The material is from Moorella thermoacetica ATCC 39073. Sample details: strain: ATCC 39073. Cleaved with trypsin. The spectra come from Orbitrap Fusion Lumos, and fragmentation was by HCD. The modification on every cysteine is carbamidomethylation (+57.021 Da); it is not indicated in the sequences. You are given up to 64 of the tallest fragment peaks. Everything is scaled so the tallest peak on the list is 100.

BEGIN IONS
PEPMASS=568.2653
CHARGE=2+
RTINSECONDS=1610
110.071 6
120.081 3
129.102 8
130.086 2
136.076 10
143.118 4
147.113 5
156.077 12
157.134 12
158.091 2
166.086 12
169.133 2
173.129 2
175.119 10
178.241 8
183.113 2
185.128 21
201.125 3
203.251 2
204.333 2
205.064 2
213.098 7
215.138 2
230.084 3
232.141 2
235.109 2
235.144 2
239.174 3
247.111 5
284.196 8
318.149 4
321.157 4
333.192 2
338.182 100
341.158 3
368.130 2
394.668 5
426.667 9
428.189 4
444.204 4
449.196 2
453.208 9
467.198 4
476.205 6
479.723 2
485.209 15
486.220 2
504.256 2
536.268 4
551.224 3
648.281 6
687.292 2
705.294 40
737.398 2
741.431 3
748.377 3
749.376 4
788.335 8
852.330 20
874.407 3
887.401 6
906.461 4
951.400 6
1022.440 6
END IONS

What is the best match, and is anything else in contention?
1. IAVM[+15.9949]GYGSQGH, 0.99

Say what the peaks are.
110.071 (imm. H); 136.076 (imm. Y); 156.077 (y(1)); 157.134 (a(2)); 185.128 (b(2)); 205.064 (int M[+15.9949]G); 213.098 (y(2)); 247.111 (int VM[+15.9949]); 284.196 (b(3)); 318.149 (int AVM[+15.9949]); 341.158 (y(3)); 368.130 (int M[+15.9949]GY); 394.668 (y(8)-CH4SO++); 426.667 (y(8)++); 428.189 (y(4)); 444.204 (y(9)-CH4SO++); 467.198 (y(5)-H2O); 476.205 (y(9)++); 485.209 (y(5)); 536.268 (prec-CH4SO++); 687.292 (y(7)-H2O); 705.294 (y(7)); 788.335 (y(8)-CH4SO); 852.330 (y(8)); 887.401 (y(9)-CH4SO); 951.400 (y(9)); 1022.440 (y(10))

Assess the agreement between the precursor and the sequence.
Using the theoretical m/z of 568.2637, one obtains an error of +2.9 ppm.

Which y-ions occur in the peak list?
y1, y2, y3, y4, y5, y7, y8, y9 and y10.

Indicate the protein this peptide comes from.
Ketol-acid reductoisomerase (NADP(+)) (ilvC, Q2RIS6), residues 20 to 30 (other genes whose proteins hold it: 2).

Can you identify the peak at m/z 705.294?
m/z 705.294, ion y(7), the last 7 residues (GYGSQGH), charge 1+.